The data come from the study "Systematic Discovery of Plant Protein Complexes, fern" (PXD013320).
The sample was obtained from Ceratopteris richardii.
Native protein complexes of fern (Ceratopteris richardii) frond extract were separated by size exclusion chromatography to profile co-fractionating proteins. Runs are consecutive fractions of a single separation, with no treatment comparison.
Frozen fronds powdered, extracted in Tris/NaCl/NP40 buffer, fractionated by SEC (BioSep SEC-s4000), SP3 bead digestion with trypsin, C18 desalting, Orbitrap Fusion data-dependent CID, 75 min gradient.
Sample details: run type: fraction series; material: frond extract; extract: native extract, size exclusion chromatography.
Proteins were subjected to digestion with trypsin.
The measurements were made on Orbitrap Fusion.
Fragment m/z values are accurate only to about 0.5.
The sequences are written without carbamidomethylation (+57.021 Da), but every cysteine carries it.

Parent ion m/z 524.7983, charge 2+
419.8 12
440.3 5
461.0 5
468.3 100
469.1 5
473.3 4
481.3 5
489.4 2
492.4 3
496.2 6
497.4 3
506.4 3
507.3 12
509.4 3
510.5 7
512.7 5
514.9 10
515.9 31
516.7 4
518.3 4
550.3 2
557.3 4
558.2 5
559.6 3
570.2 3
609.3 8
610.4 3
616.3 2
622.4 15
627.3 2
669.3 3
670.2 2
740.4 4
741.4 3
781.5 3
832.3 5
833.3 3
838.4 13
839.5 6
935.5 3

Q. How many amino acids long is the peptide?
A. The peptide is 10 residues long.

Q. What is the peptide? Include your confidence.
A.
#1 LPGGDLHLAR | 99%

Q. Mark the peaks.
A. 419.8 = y8++ | 440.3 = b5 | 468.3 = y9++ | 496.2 = y4 | 515.9 = precursor-H2O++ | 609.3 = y5 | 610.4 = y5 M+1 | 781.5 = y7 | 838.4 = y8 | 839.5 = y8 M+1 | 935.5 = y9